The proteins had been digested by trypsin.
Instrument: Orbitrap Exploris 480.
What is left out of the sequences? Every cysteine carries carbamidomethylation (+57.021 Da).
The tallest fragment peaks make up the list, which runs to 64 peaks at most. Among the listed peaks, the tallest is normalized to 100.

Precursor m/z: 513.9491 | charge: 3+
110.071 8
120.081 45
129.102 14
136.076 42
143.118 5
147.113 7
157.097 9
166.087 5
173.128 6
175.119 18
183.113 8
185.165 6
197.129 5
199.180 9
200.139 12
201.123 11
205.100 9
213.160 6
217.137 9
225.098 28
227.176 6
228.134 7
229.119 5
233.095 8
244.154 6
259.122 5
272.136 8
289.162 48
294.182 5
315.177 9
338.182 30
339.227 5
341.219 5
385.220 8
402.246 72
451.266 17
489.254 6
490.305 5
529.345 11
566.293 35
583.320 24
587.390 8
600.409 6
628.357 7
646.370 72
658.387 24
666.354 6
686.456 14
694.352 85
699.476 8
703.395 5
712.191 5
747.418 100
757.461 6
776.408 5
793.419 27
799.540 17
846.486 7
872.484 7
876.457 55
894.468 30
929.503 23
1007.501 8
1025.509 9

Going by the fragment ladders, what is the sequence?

The neutral mass calculated from the precursor m/z 513.9491 and charge 3+ is 1538.825 Da.

y series (read from the C-terminus; start 19.018, water plus a proton):
y1 175.119: +156.101 = R
y(n) 289.162: +114.043 = maybe N, or G + G
y(n) 402.246: +113.084 = L/I
y(n) 646.370: +244.124 = a gap that may be F + P, or L/I + M (this step gives no order)
y(n) 747.418: +101.048 = T
y(n) 846.486: +99.068 = V
Difference between MH+ and the last y ion: 693.35 = a gap that this step does not resolve

b ladder (N-terminus first), start = proton (1.007):
b2 225.098: +224.091 = a gap that may be H + S (this step gives no order)
b3 338.182: +113.084 = L/I
b4 451.266: +113.084 = L/I
b5 566.293: +115.027 = D
b6 694.352: +128.059 = Q
b7 793.419: +99.067 = V
b8 894.468: +101.049 = T
b9 1025.509: +131.041 = M

Between the cleavages of b 1025.509 and y 402.246, by the precursor mass: 113.09 = L/I

So far the sequence reads [224.091]LLDQVTMLL[114.043]R, with masses in place of the unread parts. Each L may be isoleucine.

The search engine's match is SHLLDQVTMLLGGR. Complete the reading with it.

224.091 = SH (calculated 224.091)
114.043 = GG (calculated 114.043)
Calculated mass 1538.824 Da; observed 1538.825 Da.

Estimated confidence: very strong
Peak labels: y1 at 175.119, y3 at 289.162, y4 at 402.246, y6 at 646.370, y7 at 747.418, y8 at 846.486, b2 at 225.098, b3 at 338.182, b4 at 451.266, b5 at 566.293, b6 at 694.352, b7 at 793.419, b8 at 894.468, b9 at 1025.509, y3-17 at 272.136, y4-17 at 385.220, y6-17^2 at 315.177, b8-18 at 876.457, b9-18 at 1007.501, a6 at 666.354, int VT-28 at 173.128, int VT-18 at 183.113, int LL-28 at 199.180, int QV-28 at 200.139, int VT at 201.123, int TM-28 at 205.100, int LL at 227.176, int QV at 228.134, int LD at 229.119, int TM at 233.095, int LLGG at 341.219, H immonium at 110.071